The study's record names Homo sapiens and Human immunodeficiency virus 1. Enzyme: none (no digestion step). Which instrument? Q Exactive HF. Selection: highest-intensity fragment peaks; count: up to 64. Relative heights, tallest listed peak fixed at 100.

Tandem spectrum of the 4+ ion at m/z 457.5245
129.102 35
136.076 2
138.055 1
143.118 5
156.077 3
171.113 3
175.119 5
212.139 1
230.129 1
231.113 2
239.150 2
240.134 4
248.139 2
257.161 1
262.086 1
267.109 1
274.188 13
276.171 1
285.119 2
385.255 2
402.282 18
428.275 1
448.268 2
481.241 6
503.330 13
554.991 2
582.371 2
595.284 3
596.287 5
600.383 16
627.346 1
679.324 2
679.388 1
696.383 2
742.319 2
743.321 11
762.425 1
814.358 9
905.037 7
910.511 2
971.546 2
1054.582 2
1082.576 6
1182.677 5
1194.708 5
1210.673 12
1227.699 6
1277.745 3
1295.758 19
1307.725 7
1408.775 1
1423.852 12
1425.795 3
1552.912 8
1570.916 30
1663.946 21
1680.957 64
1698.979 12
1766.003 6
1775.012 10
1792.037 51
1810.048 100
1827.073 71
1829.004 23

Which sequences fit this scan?
KQFKTKRYFPTKVR, probability 99%

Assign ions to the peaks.
175.119 [y1]; 274.188 [y2]; 402.282 [y3]; 503.330 [y4]; 600.383 [y5]; 910.511 [y7]; 1194.708 [y9]; 1295.758 [y10]; 1423.852 [y11]; 1570.916 [y12]; 1698.979 [y13]; 257.161 [b2]; 1227.699 [b9]; 1425.795 [b11]; 385.255 [y3-NH3]; 582.371 [y5-H2O]; 1277.745 [y10-H2O]; 1552.912 [y12-H2O]; 1680.957 [y13-H2O]; 239.150 [b2-H2O]; 240.134 [b2-NH3]; 1210.673 [b9-NH3]; 1307.725 [b10-NH3]; 1408.775 [b11-NH3]; 1827.073 [precursor]; 448.268 [int(KRY)]; 136.076 [imm(Y)]

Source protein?
Sodium bicarbonate cotransporter 3 (SLC4A7, Q9Y6M7, Homo sapiens), residues 843 to 856.

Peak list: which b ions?
b2, b9 and b11.